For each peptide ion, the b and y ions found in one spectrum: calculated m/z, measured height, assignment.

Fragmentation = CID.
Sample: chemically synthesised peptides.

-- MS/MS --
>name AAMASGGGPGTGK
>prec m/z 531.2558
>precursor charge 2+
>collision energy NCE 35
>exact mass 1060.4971
204.13 10 = y(2)+
274.12 16 = b(3)+
305.18 7 = y(3)+
345.16 28 = b(4)+
359.18 2 = y(9)++
362.20 1 = y(4)+
394.70 2 = y(10)++
432.19 31 = b(5)+
459.26 31 = y(5)+
460.22 100 = y(11)++
489.21 18 = b(6)+
495.74 16 = y(12)++
516.28 33 = y(6)+
546.23 9 = b(7)+
573.30 24 = y(7)+
603.26 9 = b(8)+
630.32 71 = y(8)+
700.31 6 = b(9)+
717.35 98 = y(9)+
757.33 6 = b(10)+
788.39 47 = y(10)+
858.38 17 = b(11)+
915.40 9 = b(12)+
919.43 12 = y(11)+

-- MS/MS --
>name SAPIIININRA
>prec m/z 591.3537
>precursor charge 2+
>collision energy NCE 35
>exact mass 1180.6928
246.16 1 = y(2)+
360.20 7 = y(3)+
369.21 3 = b(4)+
473.28 4 = y(4)+
482.30 9 = b(5)+
512.32 100 = y(9)++
546.83 48 = b(10)++
547.84 41 = y(10)++
700.41 13 = y(6)+
709.42 2 = b(7)+
813.49 27 = y(7)+
822.51 6 = b(8)+
936.55 2 = b(9)+
1023.63 2 = y(9)+

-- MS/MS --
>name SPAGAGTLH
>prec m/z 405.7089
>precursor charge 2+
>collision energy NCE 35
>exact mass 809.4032
156.08 2 = y(1)+
185.09 7 = b(2)+
256.13 4 = b(3)+
313.15 100 = b(4)+
313.67 6 = y(7)++
362.19 11 = y(8)++
384.19 6 = b(5)+
427.23 6 = y(4)+
498.27 4 = y(5)+
542.26 4 = b(7)+
555.29 7 = y(6)+
626.33 9 = y(7)+

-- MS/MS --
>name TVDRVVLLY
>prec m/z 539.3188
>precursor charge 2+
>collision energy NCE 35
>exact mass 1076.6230
182.08 42 = y(1)+
201.12 4 = b(2)+
295.17 36 = y(2)+
392.24 17 = b(7)++
408.25 28 = y(3)+
448.78 100 = b(8)++
472.25 2 = b(4)+
488.79 1 = y(8)++
507.32 7 = y(4)+
571.32 7 = b(5)+
606.39 2 = y(5)+
670.39 43 = b(6)+
762.49 3 = y(6)+
783.47 67 = b(7)+
877.51 12 = y(7)+
896.56 96 = b(8)+

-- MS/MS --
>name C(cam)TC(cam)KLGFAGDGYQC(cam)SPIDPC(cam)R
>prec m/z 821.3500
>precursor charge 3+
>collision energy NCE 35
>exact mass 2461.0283
262.09 2 = b(2)+
274.12 1 = y(4)++
332.15 1 = b(5)++
335.15 3 = y(2)+
360.66 2 = b(6)++
379.19 6 = y(6)++
422.12 1 = b(3)+
422.70 4 = y(7)++
432.20 86 = y(3)+
434.20 2 = b(7)++
469.71 1 = b(8)++
498.23 3 = b(9)++
502.72 7 = y(8)++
547.23 30 = y(4)+
550.21 8 = b(4)+
555.74 3 = b(10)++
566.75 8 = y(9)++
584.25 8 = b(11)++
648.28 5 = y(10)++
660.31 6 = y(5)+
663.30 12 = b(5)+
665.78 12 = b(12)++
676.79 8 = y(11)++
720.32 19 = b(6)+
729.81 36 = b(13)++
734.30 6 = y(12)++
757.37 92 = y(6)+
762.81 16 = y(13)++
809.83 24 = b(14)++
844.40 62 = y(7)+
853.34 16 = b(15)++
867.39 12 = b(7)+
871.87 4 = y(15)++
900.38 4 = y(16)++
901.87 4 = b(16)++
938.42 16 = b(8)+
956.92 7 = y(17)++
958.41 28 = b(17)++
995.44 5 = b(9)+
1004.43 42 = y(8)+
1015.92 100 = b(18)++
1020.97 2 = y(18)++
1064.45 2 = b(19)++
1100.98 5 = y(19)++
1110.47 15 = b(10)+
1132.49 19 = y(9)+
1144.47 6 = b(20)++
1151.51 2 = y(20)++
1167.49 8 = b(11)+
1295.55 2 = y(10)+
1330.56 13 = b(12)+
1352.57 3 = y(11)+
1458.61 6 = b(13)+
1467.60 2 = y(12)+
1618.64 2 = b(14)+
1705.68 4 = b(15)+